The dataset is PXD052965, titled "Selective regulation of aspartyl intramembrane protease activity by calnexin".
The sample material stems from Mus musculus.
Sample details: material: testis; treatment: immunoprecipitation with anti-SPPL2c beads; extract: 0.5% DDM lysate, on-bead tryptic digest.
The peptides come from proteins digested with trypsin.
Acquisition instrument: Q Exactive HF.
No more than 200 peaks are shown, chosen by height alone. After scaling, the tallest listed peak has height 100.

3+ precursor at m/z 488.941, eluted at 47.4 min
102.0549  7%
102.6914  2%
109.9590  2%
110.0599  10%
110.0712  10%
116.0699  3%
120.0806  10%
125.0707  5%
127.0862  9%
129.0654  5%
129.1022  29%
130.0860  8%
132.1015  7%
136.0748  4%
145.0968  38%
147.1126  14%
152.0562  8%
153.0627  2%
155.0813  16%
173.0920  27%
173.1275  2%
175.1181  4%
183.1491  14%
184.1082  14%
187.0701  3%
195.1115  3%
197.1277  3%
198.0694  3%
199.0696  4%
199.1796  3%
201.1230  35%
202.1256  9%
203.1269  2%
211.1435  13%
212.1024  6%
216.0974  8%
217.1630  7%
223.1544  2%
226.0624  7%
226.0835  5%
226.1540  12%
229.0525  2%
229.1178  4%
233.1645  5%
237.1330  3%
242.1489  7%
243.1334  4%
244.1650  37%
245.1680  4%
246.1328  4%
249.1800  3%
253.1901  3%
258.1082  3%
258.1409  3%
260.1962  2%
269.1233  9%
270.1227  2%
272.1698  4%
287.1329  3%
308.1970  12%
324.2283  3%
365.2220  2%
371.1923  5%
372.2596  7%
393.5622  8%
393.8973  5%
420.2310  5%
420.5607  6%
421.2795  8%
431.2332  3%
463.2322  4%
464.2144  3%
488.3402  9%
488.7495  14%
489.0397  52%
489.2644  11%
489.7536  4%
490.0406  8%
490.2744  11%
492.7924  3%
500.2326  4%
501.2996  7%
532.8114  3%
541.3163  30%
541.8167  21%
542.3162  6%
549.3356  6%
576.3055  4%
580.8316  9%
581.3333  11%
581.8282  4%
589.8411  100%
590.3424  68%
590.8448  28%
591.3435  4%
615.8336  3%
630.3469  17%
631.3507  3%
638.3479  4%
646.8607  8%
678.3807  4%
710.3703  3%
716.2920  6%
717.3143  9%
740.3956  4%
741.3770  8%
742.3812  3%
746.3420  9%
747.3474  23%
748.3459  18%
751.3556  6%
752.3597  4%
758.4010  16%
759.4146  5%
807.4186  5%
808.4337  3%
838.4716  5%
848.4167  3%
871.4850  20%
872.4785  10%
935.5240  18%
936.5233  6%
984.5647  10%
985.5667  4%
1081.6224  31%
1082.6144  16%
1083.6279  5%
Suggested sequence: ATNPPIIQEEKPK
Conf.: 0.99
Modifications: none; Molecular formula: C65H109N17O21; Calculated mass: 1463.7984 Da; Share of listed intensity explained: 64%; Cleavages seen: 11 of 12; From protein: Protein disulfide-isomerase A3 (Pdia3, P27773); Residues: 484-496; Observed mass: 1463.801 Da; Cleavage: one end was not made by the enzyme
Interpreted peaks: y(1) 147.11 | y(2) 244.17 | y(3) 372.26 | y(4) 501.30 | y(5) 630.35 | y(6) 758.40 | y(7) 871.49 | y(8) 984.56 | y(8)^2 492.79 | y(9) 1081.62 | y(9)^2 541.32 | y(10)^2 589.84 | y(10)^3 393.56 | y(11)^2 646.86 | b(2) 173.09 | b(3) 287.13 | y(1)-H2O 129.10 | y(1)-NH3 130.09 | y(2)-H2O 226.15 | y(4)-H2O^2 242.15 | y(6)-H2O 740.40 | y(6)-NH3 741.38 | y(6)-NH3^2 371.19 | y(10)-H2O^2 580.83 | y(10)-NH3^2 581.33 | y(11)-NH3^2 638.35 | b(2)-H2O 155.08 | b(3)-H2O 269.12 | b(5)-H2O 463.23 | b(5)-NH3 464.21 | b(6)-H2O 576.31 | a(2) 145.10 | internal PI-CO 183.15 | internal NP-CO 184.11 | internal PP 195.11 | internal PI 211.14 | internal NP 212.10 | internal TN 216.10 | internal QE 258.11 | internal EK 258.14 | internal PPI 308.20 | internal PII 324.23 | internal PPII 421.28 | internal IQEE 500.23 | internal PPIIQ 549.34 | internal PPIIQE 678.38 | internal PIIQEE 710.37 | imm. E 102.05 | y(2) M+1 245.17 | b(3)-H2O M+1 270.12 | y(10)^3 M+1 393.90 | y(9)^2 M+1 541.82 | y(9)^2 M+2 542.32 | y(10)-NH3^2 M+1 581.83 | y(10)^2 M+1 590.34 | y(10)^2 M+2 590.84 | y(10)^2 M+3 591.34 | y(5) M+1 631.35 | y(6)-NH3 M+1 742.38 | y(6) M+1 759.41 | y(7) M+1 872.48 | y(8) M+1 985.57 | y(9) M+1 1082.61 | y(9) M+2 1083.63